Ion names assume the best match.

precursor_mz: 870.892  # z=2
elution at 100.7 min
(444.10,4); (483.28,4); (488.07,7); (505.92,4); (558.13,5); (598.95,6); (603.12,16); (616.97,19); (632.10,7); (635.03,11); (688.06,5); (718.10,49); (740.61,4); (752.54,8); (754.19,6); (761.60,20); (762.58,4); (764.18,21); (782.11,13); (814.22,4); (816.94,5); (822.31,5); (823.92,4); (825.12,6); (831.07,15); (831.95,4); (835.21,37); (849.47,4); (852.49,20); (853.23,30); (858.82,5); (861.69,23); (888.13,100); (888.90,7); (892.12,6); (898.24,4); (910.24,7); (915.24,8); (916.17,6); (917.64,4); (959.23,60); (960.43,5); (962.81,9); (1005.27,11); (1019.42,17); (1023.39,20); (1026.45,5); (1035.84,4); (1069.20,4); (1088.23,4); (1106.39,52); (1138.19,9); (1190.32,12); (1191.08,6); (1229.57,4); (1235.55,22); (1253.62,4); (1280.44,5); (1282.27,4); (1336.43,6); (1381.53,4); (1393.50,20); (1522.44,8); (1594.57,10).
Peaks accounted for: [(505.92, "b5"), (603.12, "y4"), (616.97, "b6-H2O"), (635.03, "b6"), (718.10, "y5"), (754.19, "a7"), (761.60, "y13²⁺"), (764.18, "b7-H2O"), (782.11, "b7"), (814.22, "y6-NH3"), (825.12, "a8"), (831.07, "y6"), (831.95, "y6 iso1"), (835.21, "y14²⁺ or b8-H2O"), (853.23, "b8"), (861.69, "precursor-H2O²⁺"), (888.13, "y7"), (892.12, "b9-H2O"), (910.24, "b9"), (959.23, "y8"), (960.43, "y8 iso1"), (1005.27, "b10-H2O"), (1023.39, "b10"), (1088.23, "y9-H2O"), (1106.39, "y9"), (1138.19, "b11"), (1235.55, "y10"), (1336.43, "y11"), (1393.50, "y12"), (1522.44, "y13"), (1594.57, "b14")]
What it could be:
- AFEGTEFAGLDDC[+125.0477]LK | 99%
Modifications: N-ethylmaleimide on C13
Chemical formula: C77H113N17O27S
Monoisotopic mass: 1739.7713 Da
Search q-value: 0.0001
Neutral mass: 1739.769 Da

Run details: Protease used: trypsin. Note that the data were acquired on Orbitrap Fusion Lumos with CID fragmentation. Fragment tolerance: 0.5 m/z.